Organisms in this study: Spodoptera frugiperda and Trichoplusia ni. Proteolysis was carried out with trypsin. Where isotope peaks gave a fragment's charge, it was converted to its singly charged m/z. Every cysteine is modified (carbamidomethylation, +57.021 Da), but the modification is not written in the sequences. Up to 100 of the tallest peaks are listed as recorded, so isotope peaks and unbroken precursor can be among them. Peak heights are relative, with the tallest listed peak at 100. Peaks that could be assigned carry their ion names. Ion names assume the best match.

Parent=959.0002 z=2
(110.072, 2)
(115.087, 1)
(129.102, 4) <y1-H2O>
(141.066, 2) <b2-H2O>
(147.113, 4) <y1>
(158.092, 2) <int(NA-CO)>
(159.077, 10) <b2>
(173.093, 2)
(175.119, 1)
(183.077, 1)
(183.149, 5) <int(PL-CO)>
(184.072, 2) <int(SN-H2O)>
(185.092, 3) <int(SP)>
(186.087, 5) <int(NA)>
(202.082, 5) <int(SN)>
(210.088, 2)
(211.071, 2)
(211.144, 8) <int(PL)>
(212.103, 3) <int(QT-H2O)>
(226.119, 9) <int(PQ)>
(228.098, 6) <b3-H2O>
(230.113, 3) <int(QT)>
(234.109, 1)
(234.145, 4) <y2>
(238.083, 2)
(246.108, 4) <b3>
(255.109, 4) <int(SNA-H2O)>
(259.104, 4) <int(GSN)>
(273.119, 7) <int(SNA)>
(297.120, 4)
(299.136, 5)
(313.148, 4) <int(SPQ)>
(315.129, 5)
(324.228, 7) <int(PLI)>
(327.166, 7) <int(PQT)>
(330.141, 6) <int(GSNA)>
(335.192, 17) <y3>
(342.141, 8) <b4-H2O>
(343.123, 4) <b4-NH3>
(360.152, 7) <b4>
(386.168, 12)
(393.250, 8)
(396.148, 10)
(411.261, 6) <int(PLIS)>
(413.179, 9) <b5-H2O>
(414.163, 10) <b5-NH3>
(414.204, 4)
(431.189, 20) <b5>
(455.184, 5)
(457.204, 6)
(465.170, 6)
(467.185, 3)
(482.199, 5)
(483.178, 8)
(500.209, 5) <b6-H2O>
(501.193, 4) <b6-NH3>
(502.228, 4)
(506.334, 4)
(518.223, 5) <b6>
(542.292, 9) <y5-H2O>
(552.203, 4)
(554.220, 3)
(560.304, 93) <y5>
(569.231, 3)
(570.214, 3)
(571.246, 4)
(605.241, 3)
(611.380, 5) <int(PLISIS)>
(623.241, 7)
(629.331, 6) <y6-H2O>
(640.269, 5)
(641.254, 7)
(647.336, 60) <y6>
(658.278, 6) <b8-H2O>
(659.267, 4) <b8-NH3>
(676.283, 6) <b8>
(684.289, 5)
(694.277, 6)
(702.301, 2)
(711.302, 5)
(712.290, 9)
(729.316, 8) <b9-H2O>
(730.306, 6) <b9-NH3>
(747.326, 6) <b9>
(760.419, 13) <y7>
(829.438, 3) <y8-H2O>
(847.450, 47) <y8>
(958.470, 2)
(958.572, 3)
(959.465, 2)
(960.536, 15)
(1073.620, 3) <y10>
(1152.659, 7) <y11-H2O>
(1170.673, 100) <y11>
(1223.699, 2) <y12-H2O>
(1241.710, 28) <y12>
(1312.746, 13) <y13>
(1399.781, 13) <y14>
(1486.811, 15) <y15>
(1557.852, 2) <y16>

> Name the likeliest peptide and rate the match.
TGSNASSAAPLISISPQTSK, high

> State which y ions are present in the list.
y1, y2, y3, y5, y6, y7, y8, y10, y11, y12, y13, y14, y15 and y16.

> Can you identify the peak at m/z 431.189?
The peak at m/z 431.189 is b5: the first 5 residues (TGSNA), charge 1+.